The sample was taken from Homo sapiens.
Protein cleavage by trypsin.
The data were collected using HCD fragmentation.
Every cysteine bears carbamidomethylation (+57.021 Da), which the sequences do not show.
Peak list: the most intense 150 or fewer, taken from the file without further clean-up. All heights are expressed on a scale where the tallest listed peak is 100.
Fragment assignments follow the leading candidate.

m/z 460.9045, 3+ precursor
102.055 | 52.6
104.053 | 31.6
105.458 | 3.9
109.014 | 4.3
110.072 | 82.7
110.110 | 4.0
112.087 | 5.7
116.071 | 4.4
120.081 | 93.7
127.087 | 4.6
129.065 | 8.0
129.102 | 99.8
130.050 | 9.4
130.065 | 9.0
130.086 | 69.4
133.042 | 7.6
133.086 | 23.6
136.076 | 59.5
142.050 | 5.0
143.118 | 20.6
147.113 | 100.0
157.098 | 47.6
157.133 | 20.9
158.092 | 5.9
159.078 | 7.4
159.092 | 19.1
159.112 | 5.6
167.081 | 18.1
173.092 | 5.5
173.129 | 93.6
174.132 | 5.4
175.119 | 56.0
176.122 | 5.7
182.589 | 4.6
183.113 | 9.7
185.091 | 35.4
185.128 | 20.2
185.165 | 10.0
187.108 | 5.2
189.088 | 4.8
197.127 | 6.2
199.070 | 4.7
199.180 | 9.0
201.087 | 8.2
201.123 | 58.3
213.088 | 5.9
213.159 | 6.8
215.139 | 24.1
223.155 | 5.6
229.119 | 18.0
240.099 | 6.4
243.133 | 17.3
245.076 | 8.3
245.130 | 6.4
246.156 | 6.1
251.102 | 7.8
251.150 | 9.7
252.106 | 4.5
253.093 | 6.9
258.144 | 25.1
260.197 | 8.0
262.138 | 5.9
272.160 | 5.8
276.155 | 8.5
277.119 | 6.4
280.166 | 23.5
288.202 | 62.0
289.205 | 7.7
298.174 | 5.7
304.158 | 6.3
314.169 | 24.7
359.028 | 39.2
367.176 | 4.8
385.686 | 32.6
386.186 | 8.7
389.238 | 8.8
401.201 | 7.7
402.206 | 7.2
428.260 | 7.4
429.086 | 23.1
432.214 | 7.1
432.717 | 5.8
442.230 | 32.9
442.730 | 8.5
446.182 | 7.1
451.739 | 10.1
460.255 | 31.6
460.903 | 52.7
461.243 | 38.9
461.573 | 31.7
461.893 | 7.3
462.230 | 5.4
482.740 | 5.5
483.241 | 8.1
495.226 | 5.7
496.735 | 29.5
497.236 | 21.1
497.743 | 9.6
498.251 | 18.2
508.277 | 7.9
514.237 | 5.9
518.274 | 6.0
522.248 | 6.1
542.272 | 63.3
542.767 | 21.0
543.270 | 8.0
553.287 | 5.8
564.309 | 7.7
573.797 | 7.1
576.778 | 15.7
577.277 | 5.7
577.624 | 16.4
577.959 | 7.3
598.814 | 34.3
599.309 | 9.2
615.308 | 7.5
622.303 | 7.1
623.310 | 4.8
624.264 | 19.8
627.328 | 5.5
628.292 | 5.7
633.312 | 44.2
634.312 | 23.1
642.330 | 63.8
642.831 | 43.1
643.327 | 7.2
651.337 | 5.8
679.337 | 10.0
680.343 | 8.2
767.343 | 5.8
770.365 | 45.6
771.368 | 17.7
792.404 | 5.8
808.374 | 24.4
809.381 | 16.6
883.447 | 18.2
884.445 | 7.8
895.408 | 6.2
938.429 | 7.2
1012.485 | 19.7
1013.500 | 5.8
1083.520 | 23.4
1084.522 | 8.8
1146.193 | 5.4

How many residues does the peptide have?
12 residues long.

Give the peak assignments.
147.113 (y1 +K), 276.155 (y2 +E), 389.238 (y3 +L), 518.274 (y4 +E), 633.312 (y5 +D), 770.365 (y6 +H), 385.686 (y6^2), 883.447 (y7 +L), 442.230 (y7^2), 1012.485 (y8 +E), 1083.520 (y9 +A), 542.272 (y9^2), 598.814 (y10^2 +L), 642.330 (y11^2 +S), 185.091 (b2 +PS), 298.174 (b3 +L), 498.251 (b5 +AE), 432.214 (b8^2 +LHD), 496.735 (b9^2 +E), 553.287 (b10^2 +L), 129.102 (y1-H2O), 130.086 (y1-NH3), 258.144 (y2-H2O), 130.065 (y2-NH3^2), 615.308 (y5-H2O), 167.081 (b2-H2O), 280.166 (b3-H2O), 157.098 (a2), 460.903 (parent^3), 157.133 (internal-LA-CO), 173.092 (internal-AE-CO), 173.129 (internal-SL-CO), 183.113 (internal-SL-H2O), 185.128 (internal-LA), 201.087 (internal-AE), 201.123 (internal-SL), 215.139 (internal-EL-CO), 223.155 (internal-LH-CO), 243.133 (internal-EL), 245.076 (internal-DE), 251.150 (internal-LH), 253.093 (internal-HD), 272.160 (internal-SLA), 314.169 (internal-LAE), 401.201 (internal-SLAE), 102.055 (Imm-E), 110.072 (Imm-H), 174.132 (internal-SL-CO isotope), 386.186 (y6^2 isotope), 432.717 (b8^2 isotope), 442.730 (y7^2 isotope), 497.236 (b9^2 isotope), 634.312 (y5 isotope), 642.831 (y11^2 isotope), 643.327 (y11^2 2nd isotope), 771.368 (y6 isotope), 884.445 (y7 isotope), 1084.522 (y9 isotope)

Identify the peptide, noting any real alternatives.
* PSLAELHDELEK (0.99)

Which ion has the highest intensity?
The signal at m/z 147.113 corresponds to y1, namely the last residue (K), charge 1+.

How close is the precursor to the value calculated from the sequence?
The calculated m/z comes out at 460.9050, for an error of -1.1 ppm.